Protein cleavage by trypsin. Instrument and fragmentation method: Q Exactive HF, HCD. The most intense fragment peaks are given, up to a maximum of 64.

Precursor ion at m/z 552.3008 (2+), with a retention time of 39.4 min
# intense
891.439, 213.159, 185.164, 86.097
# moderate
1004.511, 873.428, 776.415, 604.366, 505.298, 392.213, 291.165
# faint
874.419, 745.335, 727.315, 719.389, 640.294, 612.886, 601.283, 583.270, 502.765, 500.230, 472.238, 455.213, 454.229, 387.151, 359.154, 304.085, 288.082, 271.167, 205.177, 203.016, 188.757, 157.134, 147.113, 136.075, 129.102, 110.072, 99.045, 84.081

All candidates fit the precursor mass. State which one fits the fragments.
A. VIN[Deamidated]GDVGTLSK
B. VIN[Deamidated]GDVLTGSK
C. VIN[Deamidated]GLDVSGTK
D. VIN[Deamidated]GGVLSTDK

B

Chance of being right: 0.99
Peak annotations: immonium K-NH3 at 84.081 | immonium L/I at 86.097 | y1-H2O at 129.102 | y1 at 147.113 | a2 at 185.164 | b2 at 213.159 | internal N[Deamidated]GD at 288.082 | y3 at 291.165 | internal N[Deamidated]GDV at 387.151 | y4 at 392.213 | a5 at 472.238 | b5 at 500.230 | y10++ at 502.765 | y5 at 505.298 | y6 at 604.366 | y7 at 719.389 | y8 at 776.415 | y9-H2O at 873.428 | y9-NH3 at 874.419 | y9 at 891.439 | y10 at 1004.511